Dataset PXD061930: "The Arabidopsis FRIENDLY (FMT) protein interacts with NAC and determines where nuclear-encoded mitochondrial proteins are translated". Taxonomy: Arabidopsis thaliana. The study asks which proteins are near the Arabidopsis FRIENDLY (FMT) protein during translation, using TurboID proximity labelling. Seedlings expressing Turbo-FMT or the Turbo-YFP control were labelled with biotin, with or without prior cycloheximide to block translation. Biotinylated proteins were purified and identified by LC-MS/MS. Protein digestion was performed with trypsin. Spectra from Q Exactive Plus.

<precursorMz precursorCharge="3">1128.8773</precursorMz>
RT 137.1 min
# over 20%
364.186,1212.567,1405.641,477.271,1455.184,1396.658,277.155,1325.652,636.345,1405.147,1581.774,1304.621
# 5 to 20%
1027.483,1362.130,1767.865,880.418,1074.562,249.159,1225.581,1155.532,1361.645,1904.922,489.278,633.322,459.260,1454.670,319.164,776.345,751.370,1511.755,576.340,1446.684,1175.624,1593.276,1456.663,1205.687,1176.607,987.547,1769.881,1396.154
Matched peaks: 249.159 = int. IY-CO, 277.155 = int. IY, 364.186 = b3, 459.260 = b4-H2O, 477.271 = b4, 489.278 = y4, 576.340 = b5, 636.345 = y5, 751.370 = y6, 880.418 = y7, 1027.483 = y8, 1155.532 = y9, 1212.567 = y10, 1325.652 = y11, 1361.645 = y25²⁺, 1396.154 = y26-H2O²⁺, 1405.147 = y26²⁺, 1405.641 = y26²⁺ iso1, 1454.670 = y27²⁺, 1455.184 = y27²⁺ iso1, 1581.774 = y14, 1767.865 = y16, 1904.922 = y17
Best hit: SIYLVSDGTGWTAEHSVNAALGQFEDFSLNR [very strong, 99%]
Formula: C150H222N40O50 | Theoretical neutral mass: 3383.6058 Da | Precursor mass error: +1.2 ppm | Intensity explained: 72% | Cleavages seen: 15 of 30 | Order taken from the database: S1-Y3, D7-E14, S16-V17, N18-A20, S28-R31